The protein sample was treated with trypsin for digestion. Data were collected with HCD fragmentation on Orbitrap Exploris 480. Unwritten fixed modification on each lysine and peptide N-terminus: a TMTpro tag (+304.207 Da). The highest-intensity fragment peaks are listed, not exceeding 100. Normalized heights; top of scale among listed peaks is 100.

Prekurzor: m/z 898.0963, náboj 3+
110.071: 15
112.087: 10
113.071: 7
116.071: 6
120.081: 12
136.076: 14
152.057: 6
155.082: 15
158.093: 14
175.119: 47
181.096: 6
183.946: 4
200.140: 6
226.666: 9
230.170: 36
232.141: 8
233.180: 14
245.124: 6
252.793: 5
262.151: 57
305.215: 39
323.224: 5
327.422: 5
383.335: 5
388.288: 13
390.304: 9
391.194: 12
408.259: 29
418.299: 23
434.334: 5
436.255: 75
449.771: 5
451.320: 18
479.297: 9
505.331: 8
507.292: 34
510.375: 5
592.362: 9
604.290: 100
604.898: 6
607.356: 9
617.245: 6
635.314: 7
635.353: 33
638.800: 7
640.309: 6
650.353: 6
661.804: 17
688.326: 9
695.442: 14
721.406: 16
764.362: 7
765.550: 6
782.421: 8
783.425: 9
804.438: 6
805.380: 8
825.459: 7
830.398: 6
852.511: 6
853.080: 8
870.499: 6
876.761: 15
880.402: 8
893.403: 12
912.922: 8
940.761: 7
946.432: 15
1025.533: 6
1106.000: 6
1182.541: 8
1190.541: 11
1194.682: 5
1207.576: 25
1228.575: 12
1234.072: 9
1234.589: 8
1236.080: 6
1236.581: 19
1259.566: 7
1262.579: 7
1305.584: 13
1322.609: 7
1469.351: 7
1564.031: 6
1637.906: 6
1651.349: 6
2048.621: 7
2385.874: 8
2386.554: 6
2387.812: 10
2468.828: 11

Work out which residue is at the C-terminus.
Arginine, R.

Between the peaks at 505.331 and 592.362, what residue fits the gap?
Between the peaks lies a gap of 87.031, matching serine (S), for which the residue mass is 87.032.

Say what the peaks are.
112.087 is imm(R-NH3); 158.093 is y1-NH3; 175.119 is y1; 245.124 is y2-NH3; 262.151 is y2; 305.215 is whole tag; 390.304 is a1; 391.194 is y3; 418.299 is b1; 505.331 is b2; 592.362 is b3; 604.290 is y10++; 635.314 is y5; 661.804 is y11++; 721.406 is b4; 764.362 is y6; 804.438 is b5-CH4SO; 805.380 is y14++; 876.761 is p-CH4SO+++; 893.403 is y7; 912.922 is y16++; 1190.541 is y10-NH3; 1207.576 is y10; 1305.584 is y11-NH3; 1322.609 is y11

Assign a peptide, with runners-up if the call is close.
LSSEM(+15.99)NTSTVN(+0.98)SAREELMESR
How sure: high

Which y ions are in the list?
y1, y2, y3, y5, y6, y7, y10, y11, y14 and y16.

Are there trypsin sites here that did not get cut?
Number missed: 1, directly after R14.

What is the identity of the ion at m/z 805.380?
m/z 805.380: y14++, the last 14 residues (STVNSAREELMESR), charge 2+.

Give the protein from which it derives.
Lamin-B1 (LMNB1, P20700), residues 277 to 297.